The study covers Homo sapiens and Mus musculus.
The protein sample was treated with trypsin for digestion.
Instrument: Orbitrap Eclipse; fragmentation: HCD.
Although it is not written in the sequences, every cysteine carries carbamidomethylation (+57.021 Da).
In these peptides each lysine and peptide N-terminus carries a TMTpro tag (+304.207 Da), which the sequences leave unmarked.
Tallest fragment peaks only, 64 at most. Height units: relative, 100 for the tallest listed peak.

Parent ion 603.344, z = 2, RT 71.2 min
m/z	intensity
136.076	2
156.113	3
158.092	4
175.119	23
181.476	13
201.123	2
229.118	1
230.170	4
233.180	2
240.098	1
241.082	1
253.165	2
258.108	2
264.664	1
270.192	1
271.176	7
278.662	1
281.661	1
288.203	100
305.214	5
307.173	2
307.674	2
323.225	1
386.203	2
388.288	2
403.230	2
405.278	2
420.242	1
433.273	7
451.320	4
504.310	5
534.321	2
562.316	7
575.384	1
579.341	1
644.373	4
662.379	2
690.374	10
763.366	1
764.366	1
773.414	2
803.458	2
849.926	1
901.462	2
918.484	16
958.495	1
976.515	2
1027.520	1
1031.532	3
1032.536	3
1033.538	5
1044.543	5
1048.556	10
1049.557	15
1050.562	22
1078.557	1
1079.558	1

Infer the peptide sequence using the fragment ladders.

For the precursor at m/z 603.344 in charge state 2+, the neutral mass is 1204.673 Da.

y ladder, read from the C-terminal end, beginning with water plus a proton (19.018):
y1 175.119: +156.101 = R
y2 288.203: +113.084 = L/I
y3 403.230: +115.027 = D
y5 644.373: +241.143 = a gap that may be L/I + Q (this step gives no order)
y6 773.414: +129.041 = E
Whole peptide (MH+) minus the last y ion: 432.27 = Q with the terminal +304.21

The b ions, taken from the N-terminus, build up from a proton (1.007):
b1 433.273: +432.266 = Q with the terminal +304.21
b2 562.316: +129.043 = E
b3 690.374: +128.058 = Q
b4 803.458: +113.084 = L/I
b5 918.484: +115.026 = D
Step from the final b ion to the whole peptide (MH+ - H2O): 269.19 = a gap that may be L/I + R (this step gives no order)

Assigned peptide QEQIDIR, theoretical mass 1204.674 Da. These steps cannot tell L from I.

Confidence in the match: secure
Marked peaks:
- y1-NH3, 158.092
- y1, 175.119
- int(ID-CO), 201.123
- int(ID), 229.118
- int(EQ-H2O), 240.098
- int(EQ), 258.108
- y2-H2O, 270.192
- y2-NH3, 271.176
- y2, 288.203
- tag ion, 305.214
- y3-NH3, 386.203
- y3, 403.230
- a1, 405.278
- b1, 433.273
- a2, 534.321
- b2, 562.316
- y5, 644.373
- a3, 662.379
- b3, 690.374
- y6, 773.414
- b4, 803.458
- b5-NH3, 901.462
- b5, 918.484